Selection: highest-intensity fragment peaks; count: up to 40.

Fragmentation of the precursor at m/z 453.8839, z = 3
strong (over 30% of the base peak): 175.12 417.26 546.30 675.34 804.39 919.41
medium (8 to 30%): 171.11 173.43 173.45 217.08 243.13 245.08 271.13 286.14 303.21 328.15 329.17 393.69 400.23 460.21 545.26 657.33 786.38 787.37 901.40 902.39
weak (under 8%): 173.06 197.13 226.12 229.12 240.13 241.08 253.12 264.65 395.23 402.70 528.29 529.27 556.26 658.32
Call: (+42.01)-LDGLDEEENKR [probable]
Formula: C55H90N16O24
Theoretical neutral mass: 1358.6314 Da
Precursor error: -1.1 ppm
Share of listed intensity explained: 91%
Bond coverage: 9 of 10
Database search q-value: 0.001
Protein's organism: Clostridioides difficile
Neutral mass: 1358.630 Da
Stretches of unproven order: L1-D2
Ion assignments:
175.12 → y1
303.21 → y2
417.26 → y3
546.30 → y4
675.34 → y5
804.39 → y6
402.70 → y6++
919.41 → y7
460.21 → y7++
545.26 → y9++
271.13 → b2
328.15 → b3
556.26 → b5
400.23 → y3-NH3
528.29 → y4-H2O
529.27 → y4-NH3
264.65 → y4-H2O++
657.33 → y5-H2O
658.32 → y5-NH3
329.17 → y5-H2O++
786.38 → y6-H2O
393.69 → y6-H2O++
901.40 → y7-H2O
902.39 → y7-NH3
253.12 → b2-H2O
243.13 → a2
171.11 → internal GL
173.06 → internal DG
217.08 → internal DE-CO
229.12 → internal LD
245.08 → internal DE
286.14 → internal DGL

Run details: Sample organism: Clostridioides difficile 630. Sample conditions: strain: 630; material: cell lysate; extract: RNA-bait pull-down eluate (streptavidin beads). For digestion, trypsin was used. The spectra come from Orbitrap Fusion, and fragmentation was by HCD.